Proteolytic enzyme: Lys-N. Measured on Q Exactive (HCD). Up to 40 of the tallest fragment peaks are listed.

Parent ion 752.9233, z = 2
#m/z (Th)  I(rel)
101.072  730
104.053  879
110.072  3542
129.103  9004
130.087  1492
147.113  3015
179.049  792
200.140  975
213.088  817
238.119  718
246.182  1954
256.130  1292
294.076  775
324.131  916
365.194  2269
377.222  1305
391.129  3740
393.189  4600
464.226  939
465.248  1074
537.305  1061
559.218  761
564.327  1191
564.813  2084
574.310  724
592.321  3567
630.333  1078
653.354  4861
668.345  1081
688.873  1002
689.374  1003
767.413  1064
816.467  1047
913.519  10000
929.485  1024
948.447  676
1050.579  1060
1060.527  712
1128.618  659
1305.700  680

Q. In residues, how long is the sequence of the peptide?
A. 14 residues.

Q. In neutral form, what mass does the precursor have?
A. First m/z − 1.00728, then × 2: 1503.832 Da.

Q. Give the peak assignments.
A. 147.113 = y1 | 246.182 = y2 | 377.222 = y3 | 816.467 = y7 | 913.519 = y8 | 1050.579 = y9 | 1305.700 = y12 | 653.354 = y12(2+) | 688.873 = y13(2+) | 200.140 = b2 | 592.321 = b6 | 689.374 = b7 | 1128.618 = b11 | 564.813 = b11(2+) | 630.333 = b12(2+) | 129.103 = y1-H2O | 130.087 = y1-NH3 | 574.310 = b6-H2O | 564.327 = a6 | 238.119 = int APS-H2O | 256.130 = int APS | 393.189 = int PSAH | 537.305 = int PPTLQ | 668.345 = int PPTLQM | 101.072 = imm. Q | 104.053 = imm. M | 110.072 = imm. H

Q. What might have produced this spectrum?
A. KAPSAHPPTLQMVK (very strong)

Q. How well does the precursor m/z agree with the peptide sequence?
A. That is an error of +5.9 ppm, since the calculated m/z is 752.9189.

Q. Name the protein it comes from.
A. H15 domain-containing protein (BOX15_Mlig032874g1, A0A267F8I0), residues 43 to 56; it is shared, with other genes numbering 2.

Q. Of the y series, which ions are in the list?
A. y1, y2, y3, y7, y8, y9, y12 and y13.

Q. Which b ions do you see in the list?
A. b2, b6, b7, b11 and b12.